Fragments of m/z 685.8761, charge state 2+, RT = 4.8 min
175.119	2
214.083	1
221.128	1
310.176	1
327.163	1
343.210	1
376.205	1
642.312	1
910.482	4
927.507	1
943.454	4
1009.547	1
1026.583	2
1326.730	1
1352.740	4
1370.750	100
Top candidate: GSSLVGATAQRPAR
Chance of being right: 90%
Chemical formula: C56H99N21O19
Calculated mass: 1369.7426 Da
Intensity explained: 89%
Backbone bonds with an ion: 4 of 13
Measured neutral mass: 1369.738 Da
Stretches of unproven order: G1-L4, G6-R11, P12-A13
Peak labels: {"y1": 175.119, "y3": 343.210, "y9": 927.507, "y10": 1026.583, "y9-NH3": 910.482, "y10-NH3": 1009.547, "b3-H2O": 214.083, "b4-H2O": 327.163, "parent": 1370.750}

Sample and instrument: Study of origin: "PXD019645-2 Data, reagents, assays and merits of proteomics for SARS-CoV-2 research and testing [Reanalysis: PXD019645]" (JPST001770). Digestion enzyme: trypsin. The instrument used was Orbitrap Fusion Lumos.